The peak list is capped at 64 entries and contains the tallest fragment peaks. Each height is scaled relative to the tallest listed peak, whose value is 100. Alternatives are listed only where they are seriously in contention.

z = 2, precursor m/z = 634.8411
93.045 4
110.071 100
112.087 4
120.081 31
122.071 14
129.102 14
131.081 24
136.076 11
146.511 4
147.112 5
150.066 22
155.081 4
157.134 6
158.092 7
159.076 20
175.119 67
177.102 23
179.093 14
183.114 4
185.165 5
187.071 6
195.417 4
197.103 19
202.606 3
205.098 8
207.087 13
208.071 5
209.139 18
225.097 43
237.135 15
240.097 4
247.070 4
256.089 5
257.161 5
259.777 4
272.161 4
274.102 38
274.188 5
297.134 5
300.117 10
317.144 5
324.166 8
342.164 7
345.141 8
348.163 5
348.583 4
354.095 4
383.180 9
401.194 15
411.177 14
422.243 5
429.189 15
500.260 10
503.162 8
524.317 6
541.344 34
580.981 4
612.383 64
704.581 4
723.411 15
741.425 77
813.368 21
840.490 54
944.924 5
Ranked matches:
1) GFSHVEAGPLVR	99%
PTMs: none
Molecular formula: C57H89N17O16
Monoisotopic mass: 1267.6673 Da
Bond coverage: 7 of 11
Measured neutral mass: 1267.668 Da
Fragment ions: 175.119 is y1+, 274.188 is y2+, 541.344 is y5+, 612.383 is y6+, 741.425 is y7+, 840.490 is y8+, 205.098 is b2+, 429.189 is b4+, 158.092 is y1-NH3+, 257.161 is y2-NH3+, 524.317 is y5-NH3+, 723.411 is y7-H2O+, 411.177 is b4-H2O+, 177.102 is a2+, 401.194 is a4+, 155.081 is internal GP, 197.103 is internal SH-CO, 207.087 is internal SH-H2O, 209.139 is internal HV-CO, 225.097 is internal SH, 237.135 is internal HV, 324.166 is internal SHV, 110.071 is imm H, 112.087 is imm R-NH3, 120.081 is imm F

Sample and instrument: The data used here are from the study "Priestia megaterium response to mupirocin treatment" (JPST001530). Source organism: Priestia megaterium NBRC 15308 = ATCC 14581. Recorded for this sample: strain: NBRC 15308 (ATCC 14581). The enzyme used for digestion was trypsin. These spectra were measured on Q Exactive.